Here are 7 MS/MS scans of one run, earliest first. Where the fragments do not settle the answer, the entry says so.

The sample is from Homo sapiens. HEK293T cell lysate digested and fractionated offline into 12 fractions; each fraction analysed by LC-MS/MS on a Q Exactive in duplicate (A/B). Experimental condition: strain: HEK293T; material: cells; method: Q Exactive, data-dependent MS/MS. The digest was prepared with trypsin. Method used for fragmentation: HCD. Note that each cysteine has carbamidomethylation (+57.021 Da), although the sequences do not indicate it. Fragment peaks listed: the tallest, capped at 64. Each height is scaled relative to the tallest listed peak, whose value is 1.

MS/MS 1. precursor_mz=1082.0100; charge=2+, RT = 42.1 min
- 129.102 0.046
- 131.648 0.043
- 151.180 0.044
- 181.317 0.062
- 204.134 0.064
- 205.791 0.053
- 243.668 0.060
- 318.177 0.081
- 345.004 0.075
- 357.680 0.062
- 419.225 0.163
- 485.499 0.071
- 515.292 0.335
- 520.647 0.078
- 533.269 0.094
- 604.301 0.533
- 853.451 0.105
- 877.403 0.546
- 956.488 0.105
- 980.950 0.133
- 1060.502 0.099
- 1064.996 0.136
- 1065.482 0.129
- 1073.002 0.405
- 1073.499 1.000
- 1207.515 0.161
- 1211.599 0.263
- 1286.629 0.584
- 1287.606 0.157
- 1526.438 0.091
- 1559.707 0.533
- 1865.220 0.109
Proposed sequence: RKTEPSAWSQDTGDANTNGK
How sure: strong
Chemical formula: C88H139N29O35 | Error: +3.1 ppm | Bonds covered: 8 of 19
Peak annotations: 1073.50 parent-NH3 2+, 1286.63 b11, 877.40 y9, 604.30 y6, 1559.71 b14, 1073.00 parent-H2O 2+, 515.29 b4, 419.23 y4, 1207.52 y12, 956.49 b8, 533.27 y5, 318.18 y3, 204.13 y2, 129.10 y1-H2O

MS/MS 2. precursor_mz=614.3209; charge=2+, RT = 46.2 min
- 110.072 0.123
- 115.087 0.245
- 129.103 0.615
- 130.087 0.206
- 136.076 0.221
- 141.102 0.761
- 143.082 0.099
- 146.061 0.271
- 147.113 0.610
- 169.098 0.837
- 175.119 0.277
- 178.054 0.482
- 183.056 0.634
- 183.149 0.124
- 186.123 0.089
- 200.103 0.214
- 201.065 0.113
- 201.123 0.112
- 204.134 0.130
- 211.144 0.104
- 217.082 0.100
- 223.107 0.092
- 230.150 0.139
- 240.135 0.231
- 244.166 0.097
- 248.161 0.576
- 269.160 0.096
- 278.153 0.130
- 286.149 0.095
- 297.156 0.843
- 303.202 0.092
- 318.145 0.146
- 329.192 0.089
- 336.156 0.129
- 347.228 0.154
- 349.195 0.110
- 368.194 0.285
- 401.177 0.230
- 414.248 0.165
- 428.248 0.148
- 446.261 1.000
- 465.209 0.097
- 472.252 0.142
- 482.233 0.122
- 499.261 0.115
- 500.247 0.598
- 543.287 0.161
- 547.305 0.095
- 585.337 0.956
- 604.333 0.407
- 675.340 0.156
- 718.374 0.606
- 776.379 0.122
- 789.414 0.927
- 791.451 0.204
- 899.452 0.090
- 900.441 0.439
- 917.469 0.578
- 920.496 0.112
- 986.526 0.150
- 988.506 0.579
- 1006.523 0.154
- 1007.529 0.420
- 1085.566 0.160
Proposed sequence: (+43.01)-VPAQANGTPTTK
How sure: very strong
Chemical formula: C51H86N16O19 | Error: +1.4 ppm | Bonds covered: 10 of 11
Peak annotations: 446.26 y4, 789.41 y8, 297.16 internal-PAQ, 129.10 y1-H2O, 147.11 y1, 718.37 y7, 988.51 y10, 917.47 y9, 248.16 y2, 900.44 y9-NH3, 604.33 y6, 368.19 internal-PAQA, 115.09 a1, 240.14 b2, 130.09 y1-NH3, 543.29 y11 2+, 1085.57 y11, 428.25 y4-H2O, 230.15 y2-H2O, 482.23 internal-PAQAN, 143.08 b1, 547.31 y5, 899.45 y9-H2O

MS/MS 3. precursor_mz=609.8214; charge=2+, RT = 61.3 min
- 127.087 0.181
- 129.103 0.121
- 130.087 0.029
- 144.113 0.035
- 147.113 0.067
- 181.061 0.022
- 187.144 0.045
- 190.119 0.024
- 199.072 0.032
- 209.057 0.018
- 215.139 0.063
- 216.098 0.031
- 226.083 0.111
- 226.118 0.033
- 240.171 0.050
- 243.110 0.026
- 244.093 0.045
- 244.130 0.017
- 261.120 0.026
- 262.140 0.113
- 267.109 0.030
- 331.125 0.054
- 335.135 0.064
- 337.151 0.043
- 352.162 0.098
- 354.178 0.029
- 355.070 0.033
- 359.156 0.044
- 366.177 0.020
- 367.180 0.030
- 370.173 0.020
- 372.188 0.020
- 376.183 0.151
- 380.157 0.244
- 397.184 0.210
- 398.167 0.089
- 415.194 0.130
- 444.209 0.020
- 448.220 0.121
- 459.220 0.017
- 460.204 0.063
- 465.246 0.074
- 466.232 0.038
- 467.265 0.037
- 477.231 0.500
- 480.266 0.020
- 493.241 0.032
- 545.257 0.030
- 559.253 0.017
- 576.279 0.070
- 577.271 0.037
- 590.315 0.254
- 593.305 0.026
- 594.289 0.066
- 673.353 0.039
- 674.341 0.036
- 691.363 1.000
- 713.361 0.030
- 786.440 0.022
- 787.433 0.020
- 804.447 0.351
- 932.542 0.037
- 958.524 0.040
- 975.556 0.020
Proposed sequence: ENK(+43.01)ITITNDK
How sure: very strong
Chemical formula: C50H87N15O20 | Error: +2.5 ppm | Bonds covered: 8 of 9
Peak annotations: 691.36 y6, 477.23 y4, 804.45 y7, 590.32 y5, 397.18 b3-H2O, 376.18 y3, 415.19 b3, 129.10 y1-H2O, 262.14 y2, 226.08 b2-H2O, 398.17 b3-NH3, 147.11 y1, 215.14 internal-IT, 460.20 y4-NH3, 331.13 internal-TND, 244.09 b2, 187.14 internal-IT-CO, 359.16 y3-NH3, 958.52 y8-NH3, 673.35 y6-H2O, 674.34 y6-NH3, 216.10 a2, 130.09 y1-NH3, 786.44 y7-H2O, 444.21 internal-ITND, 975.56 y8, 244.13 y2-H2O, 459.22 y4-H2O

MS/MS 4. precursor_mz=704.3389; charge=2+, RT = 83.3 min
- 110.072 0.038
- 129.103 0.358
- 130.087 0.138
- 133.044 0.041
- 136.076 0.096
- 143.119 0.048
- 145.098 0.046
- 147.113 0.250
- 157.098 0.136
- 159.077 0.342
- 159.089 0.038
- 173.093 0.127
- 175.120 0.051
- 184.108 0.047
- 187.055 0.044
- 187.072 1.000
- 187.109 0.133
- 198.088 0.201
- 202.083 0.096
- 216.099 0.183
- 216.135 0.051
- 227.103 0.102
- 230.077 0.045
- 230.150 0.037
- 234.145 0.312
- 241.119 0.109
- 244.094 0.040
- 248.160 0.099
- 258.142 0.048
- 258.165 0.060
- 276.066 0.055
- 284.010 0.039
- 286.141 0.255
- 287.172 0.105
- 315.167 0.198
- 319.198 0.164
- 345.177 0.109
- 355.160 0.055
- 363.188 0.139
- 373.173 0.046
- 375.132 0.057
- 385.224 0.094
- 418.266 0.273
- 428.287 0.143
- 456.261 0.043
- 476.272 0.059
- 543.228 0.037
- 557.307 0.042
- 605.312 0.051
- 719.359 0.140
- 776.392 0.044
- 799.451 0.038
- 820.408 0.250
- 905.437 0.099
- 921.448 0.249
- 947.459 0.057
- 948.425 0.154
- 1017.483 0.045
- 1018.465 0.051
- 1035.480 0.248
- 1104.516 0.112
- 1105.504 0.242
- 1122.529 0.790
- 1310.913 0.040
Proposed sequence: DAVSNTTNQ(+0.98)LESK
How sure: moderate
Next best: DAVSNTTN(+0.98)QLESK [very weak]
The doubt is over which residue is modified.
Peak annotations (best match): 187.07 b2, 1122.53 y10, 129.10 y1-H2O, 159.08 a2, 234.15 y2, 286.14 b3, 820.41 y7, 147.11 y1, 921.45 y8, 1105.50 y10-NH3, 198.09 internal-NT-H2O, 216.10 internal-NT, 719.36 y6, 363.19 y3, 130.09 y1-NH3, 187.11 internal-VS, 1104.52 y10-H2O, 345.18 y3-H2O, 202.08 internal-SN, 476.27 y4, 355.16 b4-H2O, 605.31 y5, 1018.47 y9-NH3, 216.14 y2-H2O, 258.14 a3, 373.17 b4, 1017.48 y9-H2O, 244.09 internal-NQ(+0.98)

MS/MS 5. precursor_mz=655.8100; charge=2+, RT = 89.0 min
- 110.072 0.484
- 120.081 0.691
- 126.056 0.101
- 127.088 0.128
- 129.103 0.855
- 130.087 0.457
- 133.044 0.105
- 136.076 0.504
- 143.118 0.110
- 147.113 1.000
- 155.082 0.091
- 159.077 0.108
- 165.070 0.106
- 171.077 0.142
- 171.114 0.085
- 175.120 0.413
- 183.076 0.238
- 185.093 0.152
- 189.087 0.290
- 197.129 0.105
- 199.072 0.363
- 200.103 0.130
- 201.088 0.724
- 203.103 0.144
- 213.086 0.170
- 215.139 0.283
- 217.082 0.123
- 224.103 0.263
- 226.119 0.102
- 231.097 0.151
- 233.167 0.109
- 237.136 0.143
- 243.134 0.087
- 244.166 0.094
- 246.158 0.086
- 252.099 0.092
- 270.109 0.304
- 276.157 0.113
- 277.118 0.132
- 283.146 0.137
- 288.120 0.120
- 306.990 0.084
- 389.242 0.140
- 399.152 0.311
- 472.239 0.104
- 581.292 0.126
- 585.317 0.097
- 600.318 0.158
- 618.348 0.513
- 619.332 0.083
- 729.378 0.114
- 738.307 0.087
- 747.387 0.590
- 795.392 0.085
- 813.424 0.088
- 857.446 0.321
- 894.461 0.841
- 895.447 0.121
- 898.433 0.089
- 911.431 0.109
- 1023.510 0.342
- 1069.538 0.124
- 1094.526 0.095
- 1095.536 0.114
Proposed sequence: ESAEFQ(+0.98)TQLEK
How sure: strong
Next best: ESAEFQTQ(+0.98)LEK [very weak]
The doubt is over which residue is modified.
Chemical formula: C56H87N13O23 | Error: +1.3 ppm | Bonds covered: 8 of 10
Peak annotations (best match): 147.11 y1, 129.10 y1-H2O, 894.46 y7, 201.09 internal-AE, 120.08 imm(F), 747.39 y6, 618.35 y5, 130.09 y1-NH3, 199.07 b2-H2O, 1023.51 y8, 399.15 b4-H2O, 270.11 b3-H2O, 189.09 a2, 215.14 internal-LE-CO, 183.08 internal-AE-H2O, 213.09 internal-Q(+0.98)T-H2O, 231.10 internal-Q(+0.98)T, 203.10 internal-Q(+0.98)T-CO, 389.24 y3, 277.12 internal-EF, 217.08 b2, 288.12 b3, 1095.54 y9 iso1, 729.38 y6-H2O, 276.16 y2, 159.08 internal-SA, 472.24 internal-Q(+0.98)TQL, 1094.53 y9, 243.13 internal-LE

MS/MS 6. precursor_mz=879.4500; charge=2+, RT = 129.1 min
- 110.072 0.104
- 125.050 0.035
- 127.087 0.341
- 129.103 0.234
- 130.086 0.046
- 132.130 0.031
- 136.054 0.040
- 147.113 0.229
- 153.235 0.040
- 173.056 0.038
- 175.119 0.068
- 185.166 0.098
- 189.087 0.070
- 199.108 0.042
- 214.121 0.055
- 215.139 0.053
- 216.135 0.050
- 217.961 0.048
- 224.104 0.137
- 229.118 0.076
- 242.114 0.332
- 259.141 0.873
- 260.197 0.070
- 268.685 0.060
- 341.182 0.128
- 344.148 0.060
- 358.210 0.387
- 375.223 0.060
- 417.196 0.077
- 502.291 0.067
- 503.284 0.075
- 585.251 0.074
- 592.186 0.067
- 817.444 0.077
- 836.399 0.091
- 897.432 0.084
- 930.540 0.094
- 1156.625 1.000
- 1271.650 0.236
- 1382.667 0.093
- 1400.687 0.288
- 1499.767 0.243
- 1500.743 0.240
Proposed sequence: (+43.01)-SKVEDPEINSIQDIK
How sure: very strong
Chemical formula: C74H124N20O29 | Error: +0.6 ppm | Bonds covered: 9 of 14
Peak annotations: 1156.63 y10, 259.14 b2, 358.21 b3, 242.11 b2-NH3, 1400.69 y12, 1499.77 y13, 1271.65 y11, 129.10 y1-H2O, 147.11 y1, 341.18 b3-NH3, 817.44 y7, 229.12 internal-VE, 503.28 y4, 585.25 b5-NH3, 260.20 y2, 375.22 y3, 344.15 internal-VED, 130.09 y1-NH3

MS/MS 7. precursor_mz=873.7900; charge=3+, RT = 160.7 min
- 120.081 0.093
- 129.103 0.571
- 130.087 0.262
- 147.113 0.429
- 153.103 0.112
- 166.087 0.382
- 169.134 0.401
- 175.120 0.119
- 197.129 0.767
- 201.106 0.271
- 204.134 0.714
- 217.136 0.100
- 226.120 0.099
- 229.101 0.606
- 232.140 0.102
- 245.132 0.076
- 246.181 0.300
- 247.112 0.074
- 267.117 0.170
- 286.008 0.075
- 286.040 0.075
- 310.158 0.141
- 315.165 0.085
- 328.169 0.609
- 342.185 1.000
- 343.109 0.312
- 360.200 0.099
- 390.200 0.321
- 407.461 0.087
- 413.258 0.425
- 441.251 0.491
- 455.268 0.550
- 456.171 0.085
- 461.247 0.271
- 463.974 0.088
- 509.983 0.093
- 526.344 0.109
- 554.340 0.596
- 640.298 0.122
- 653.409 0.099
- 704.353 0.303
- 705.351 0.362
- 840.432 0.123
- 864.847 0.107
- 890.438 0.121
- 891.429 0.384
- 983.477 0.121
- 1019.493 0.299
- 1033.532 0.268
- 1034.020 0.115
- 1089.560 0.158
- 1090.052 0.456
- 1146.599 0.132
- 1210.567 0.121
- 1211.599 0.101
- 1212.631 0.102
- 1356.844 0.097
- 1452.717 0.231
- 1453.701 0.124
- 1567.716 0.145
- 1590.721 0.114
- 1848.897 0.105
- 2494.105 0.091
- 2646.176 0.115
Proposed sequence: VPMILVGNKVDLEGEREVSYGEGK at M+1
How sure: strong
Chemical formula: C114H188N30O38S | Bonds covered: 14 of 23
Peak annotations: 342.19 internal-PMI, 197.13 b2, 204.13 y2, 328.17 b3, 554.34 b5, 129.10 y1-H2O, 455.27 internal-PMIL, 441.25 b4, 1090.05 y20 2+ iso1, 147.11 y1, 413.26 a4, 169.13 a2, 390.20 y4, 1033.53 b19 2+, 130.09 y1-NH3, 1452.72 y13, 1089.56 y20 2+, 1567.72 y14, 310.16 b3-H2O, 840.43 y23 3+, 640.30 y6, 983.48 y18 2+, 1210.57 y11, 526.34 a5, 1211.60 y22 2+, 653.41 b6, 315.17 y3-H2O